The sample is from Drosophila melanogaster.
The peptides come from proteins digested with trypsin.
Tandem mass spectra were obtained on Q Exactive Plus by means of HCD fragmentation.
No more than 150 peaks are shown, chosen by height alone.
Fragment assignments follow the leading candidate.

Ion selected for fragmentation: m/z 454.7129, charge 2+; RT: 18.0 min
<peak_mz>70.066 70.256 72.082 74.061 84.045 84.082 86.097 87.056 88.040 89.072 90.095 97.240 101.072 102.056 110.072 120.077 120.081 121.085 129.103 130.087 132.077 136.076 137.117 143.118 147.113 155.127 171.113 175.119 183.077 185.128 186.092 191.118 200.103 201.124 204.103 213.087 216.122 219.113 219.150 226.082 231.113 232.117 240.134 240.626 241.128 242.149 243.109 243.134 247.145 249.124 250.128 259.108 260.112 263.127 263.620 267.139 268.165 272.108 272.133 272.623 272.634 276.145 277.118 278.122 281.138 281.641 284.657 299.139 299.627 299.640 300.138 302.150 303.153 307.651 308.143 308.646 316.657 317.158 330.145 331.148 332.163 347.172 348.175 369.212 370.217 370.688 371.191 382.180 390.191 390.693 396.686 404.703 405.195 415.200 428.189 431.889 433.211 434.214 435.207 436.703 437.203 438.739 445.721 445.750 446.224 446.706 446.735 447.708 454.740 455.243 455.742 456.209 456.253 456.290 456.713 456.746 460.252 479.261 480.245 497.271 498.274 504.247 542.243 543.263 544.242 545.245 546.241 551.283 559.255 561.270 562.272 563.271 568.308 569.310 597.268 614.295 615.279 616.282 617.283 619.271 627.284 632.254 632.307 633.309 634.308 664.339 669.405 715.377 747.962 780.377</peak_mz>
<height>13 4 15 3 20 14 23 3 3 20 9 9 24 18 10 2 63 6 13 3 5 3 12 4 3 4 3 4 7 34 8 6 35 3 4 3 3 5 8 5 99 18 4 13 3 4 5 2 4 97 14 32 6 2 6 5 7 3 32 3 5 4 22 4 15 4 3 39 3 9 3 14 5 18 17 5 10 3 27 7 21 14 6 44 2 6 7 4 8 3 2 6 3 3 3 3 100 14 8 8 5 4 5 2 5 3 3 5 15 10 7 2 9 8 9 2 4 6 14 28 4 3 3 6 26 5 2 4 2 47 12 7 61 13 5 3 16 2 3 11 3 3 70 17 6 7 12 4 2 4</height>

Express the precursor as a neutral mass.
907.411 Da, where the mass equals 2 times (m/z − 1.00728).

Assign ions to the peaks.
185.13 y1, 332.16 y2, 433.21 y3, 561.27 y4, 281.14 y4(2+), 632.31 y5, 316.66 y5(2+), 390.19 y6(2+), 277.12 b2, 268.17 y2-CH4SO, 369.21 y3-CH4SO, 415.20 y3-H2O, 497.27 y4-CH4SO, 543.26 y4-H2O, 544.24 y4-NH3, 272.13 y4-H2O(2+), 272.62 y4-NH3(2+), 568.31 y5-CH4SO, 614.30 y5-H2O, 615.28 y5-NH3, 284.66 y5-CH4SO(2+), 307.65 y5-H2O(2+), 308.14 y5-NH3(2+), 715.38 y6-CH4SO, 259.11 b2-H2O, 330.15 b3-H2O, 559.26 b5-H2O, 102.06 a1, 249.12 a2, 191.12 internal-FA-CO, 200.10 internal-AQ, 219.11 internal-FA, 347.17 internal-FAQ, 74.06 imm. T, 84.05 imm. E-H2O, 101.07 imm. Q, 120.08 imm. F, 121.09 imm. F iso1, 250.13 a2 iso1, 260.11 b2-H2O iso1, 272.63 y4-H2O(2+) iso1, 278.12 b2 iso1, 281.64 y4(2+) iso1, 308.65 y5-NH3(2+) iso1, 317.16 y5(2+) iso1, 331.15 b3-H2O iso1, 348.18 internal-FAQ iso1, 370.22 y3-CH4SO iso1, 390.69 y6(2+) iso1, 434.21 y3 iso1, 498.27 y4-CH4SO iso1, 545.25 y4-NH3 iso1, 562.27 y4 iso1, 563.27 y4 iso2, 569.31 y5-CH4SO iso1, 616.28 y5-NH3 iso1, 633.31 y5 iso1, 634.31 y5 iso2

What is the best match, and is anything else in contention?
1. EFAQTM(ox)R(+10) 0.99

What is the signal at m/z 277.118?
The peak at m/z 277.118 is the ion b2, which here means the first 2 residues (EF), charge 1+.

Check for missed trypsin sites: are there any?
There are none.

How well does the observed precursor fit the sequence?
m/z calculated: 454.7121. Resulting error: +1.7 ppm.

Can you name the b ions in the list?
b2.